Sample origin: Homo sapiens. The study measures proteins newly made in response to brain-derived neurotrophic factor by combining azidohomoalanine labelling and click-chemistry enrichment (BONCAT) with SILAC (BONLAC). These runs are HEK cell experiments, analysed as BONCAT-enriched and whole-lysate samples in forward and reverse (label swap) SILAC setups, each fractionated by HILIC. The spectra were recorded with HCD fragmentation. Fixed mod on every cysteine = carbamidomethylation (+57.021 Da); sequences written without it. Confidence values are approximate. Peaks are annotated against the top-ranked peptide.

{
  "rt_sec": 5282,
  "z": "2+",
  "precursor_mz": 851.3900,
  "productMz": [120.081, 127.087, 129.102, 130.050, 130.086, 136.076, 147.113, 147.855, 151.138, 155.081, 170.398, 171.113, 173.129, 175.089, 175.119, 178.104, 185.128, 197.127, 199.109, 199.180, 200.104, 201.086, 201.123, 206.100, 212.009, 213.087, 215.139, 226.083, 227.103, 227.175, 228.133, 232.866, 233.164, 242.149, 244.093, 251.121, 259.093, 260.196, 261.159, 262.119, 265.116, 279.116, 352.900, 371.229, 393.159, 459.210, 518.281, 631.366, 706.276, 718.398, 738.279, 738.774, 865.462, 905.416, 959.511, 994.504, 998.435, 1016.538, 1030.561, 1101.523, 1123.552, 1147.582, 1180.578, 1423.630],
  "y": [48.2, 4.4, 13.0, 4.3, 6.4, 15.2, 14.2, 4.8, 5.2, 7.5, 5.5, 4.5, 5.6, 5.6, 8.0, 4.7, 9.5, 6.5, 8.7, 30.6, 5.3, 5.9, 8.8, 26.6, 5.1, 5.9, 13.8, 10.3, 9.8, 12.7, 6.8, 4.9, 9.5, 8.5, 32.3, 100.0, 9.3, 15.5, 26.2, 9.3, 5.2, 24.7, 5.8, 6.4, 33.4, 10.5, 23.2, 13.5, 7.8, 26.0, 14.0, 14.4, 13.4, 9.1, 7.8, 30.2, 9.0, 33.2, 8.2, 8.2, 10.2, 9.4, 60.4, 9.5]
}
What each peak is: a(2) (251.121), y(10) (1180.578), Imm-F (120.081), b(3) (393.159), int(NE) (244.093), y(8) (994.504), y(6) (718.398), b(2) (279.116), y(4) (518.281), y(2) (260.196), y(1) (147.113), y(5) (631.366), y(7) (865.462), y(1)-18 (129.102), int(SLEE) (459.210), int(NE-18) (226.083), y(9) (1123.552), int(FN) (262.119), int(EE) (259.093), int(SL) (201.123), y(3)-18 (371.229), y(1)-17 (130.086), int(SL-28) (173.129)
First choice: MFNEGEEFSLEEIK
Confidence in the match: 0.99
Mods: none
Error: +3.0 ppm
Share of listed intensity explained: 56%
Backbone bonds with an ion: 11 of 13
From protein: Cullin-4B (CUL4B, Q13620)
Organism: Homo sapiens
Measured neutral mass: 1700.765 Da
Stretches of unproven order: M1-F2